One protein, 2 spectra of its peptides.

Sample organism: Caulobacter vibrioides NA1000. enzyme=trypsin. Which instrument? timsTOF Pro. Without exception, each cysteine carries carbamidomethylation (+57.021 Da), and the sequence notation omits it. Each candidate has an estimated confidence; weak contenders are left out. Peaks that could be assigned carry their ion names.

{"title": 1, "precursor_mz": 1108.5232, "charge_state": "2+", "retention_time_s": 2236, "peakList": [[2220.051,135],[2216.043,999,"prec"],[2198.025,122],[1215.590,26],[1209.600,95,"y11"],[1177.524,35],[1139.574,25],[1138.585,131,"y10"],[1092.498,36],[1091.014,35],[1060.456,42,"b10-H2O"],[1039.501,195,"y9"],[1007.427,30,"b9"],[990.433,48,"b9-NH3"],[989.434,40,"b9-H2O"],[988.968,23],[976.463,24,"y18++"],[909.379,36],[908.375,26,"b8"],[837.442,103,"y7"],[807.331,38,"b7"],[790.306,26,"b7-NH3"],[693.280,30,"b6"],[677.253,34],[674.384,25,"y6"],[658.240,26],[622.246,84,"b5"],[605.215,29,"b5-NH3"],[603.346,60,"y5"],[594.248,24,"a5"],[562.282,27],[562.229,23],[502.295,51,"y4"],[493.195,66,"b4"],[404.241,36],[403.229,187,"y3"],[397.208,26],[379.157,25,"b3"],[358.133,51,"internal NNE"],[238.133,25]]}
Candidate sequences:
- TYNNEANTVAVSDYATVDLR [99%]

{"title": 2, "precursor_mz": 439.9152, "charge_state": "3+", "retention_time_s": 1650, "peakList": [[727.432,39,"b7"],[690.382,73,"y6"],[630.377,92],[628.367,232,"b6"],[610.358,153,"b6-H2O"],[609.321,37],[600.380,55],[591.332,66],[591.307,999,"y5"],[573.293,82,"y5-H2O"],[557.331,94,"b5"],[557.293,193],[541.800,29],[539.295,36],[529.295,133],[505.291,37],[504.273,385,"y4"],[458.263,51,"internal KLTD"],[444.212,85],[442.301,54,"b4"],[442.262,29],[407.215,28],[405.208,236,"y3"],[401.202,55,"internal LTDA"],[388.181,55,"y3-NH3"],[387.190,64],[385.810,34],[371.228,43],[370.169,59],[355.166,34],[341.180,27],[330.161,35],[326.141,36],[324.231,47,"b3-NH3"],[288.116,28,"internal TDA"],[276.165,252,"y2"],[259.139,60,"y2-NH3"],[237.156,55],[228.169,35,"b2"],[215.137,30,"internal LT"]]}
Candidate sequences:
- VKLTDAVSVETR [99%]

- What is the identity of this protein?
  Vitamin B12 receptor (CCNA_01826, A0A0H3C7I0).

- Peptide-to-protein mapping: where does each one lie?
  VKLTDAVSVETR (239-250), TYNNEANTVAVSDYATVDLR (587-606).

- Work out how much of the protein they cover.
  32 of its 650 residues (5%).